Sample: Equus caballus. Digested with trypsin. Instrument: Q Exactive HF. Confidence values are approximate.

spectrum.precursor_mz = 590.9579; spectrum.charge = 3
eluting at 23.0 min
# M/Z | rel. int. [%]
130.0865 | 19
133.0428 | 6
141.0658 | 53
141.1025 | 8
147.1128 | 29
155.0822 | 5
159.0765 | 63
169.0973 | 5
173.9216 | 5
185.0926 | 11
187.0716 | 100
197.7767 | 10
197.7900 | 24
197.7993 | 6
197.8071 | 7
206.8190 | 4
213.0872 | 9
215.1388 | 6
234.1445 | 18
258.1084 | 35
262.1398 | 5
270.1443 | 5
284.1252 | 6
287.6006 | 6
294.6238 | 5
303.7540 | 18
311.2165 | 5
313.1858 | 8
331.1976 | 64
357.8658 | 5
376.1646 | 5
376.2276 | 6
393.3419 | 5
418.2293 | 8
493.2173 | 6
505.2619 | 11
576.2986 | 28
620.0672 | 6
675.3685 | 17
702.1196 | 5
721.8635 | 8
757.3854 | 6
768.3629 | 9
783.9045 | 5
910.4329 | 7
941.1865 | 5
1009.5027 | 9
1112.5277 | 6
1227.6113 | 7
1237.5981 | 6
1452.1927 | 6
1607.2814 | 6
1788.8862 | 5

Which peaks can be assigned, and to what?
{"y_1 +K": 147.1128, "y_2 +S": 234.1445, "y_3 +P": 331.1976, "y_4 +S": 418.2293, "y_5 +S": 505.2619, "y_6 +A": 576.2986, "y_7 +V": 675.3685, "y_15++": 721.8635, "y_16++ +A": 757.3854, "b_2 +GE": 187.0716, "b_3 +A": 258.1084, "b_8": 768.3629, "y_1-NH3": 130.0865, "y_3-H2O": 313.1858, "y_17-H2O++": 783.9045, "a_2": 159.0765, "int. PG": 155.0822, "int. SP": 185.0926, "int. PGE": 284.1252}

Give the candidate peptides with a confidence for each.
GEAAGERPGEAAVASSPSK - 0.99

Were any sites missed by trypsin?
Missed cleavages: none.

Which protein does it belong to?
Myristoylated alanine-rich C-kinase substrate (MARCKS, A0A9L0R1A9), residues 12 to 30.

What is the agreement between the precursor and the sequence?
By calculation the m/z is 590.9587, which means an error of -1.4 ppm.

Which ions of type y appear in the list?
y1, y2, y3, y4, y5, y6, y7, y15 and y16.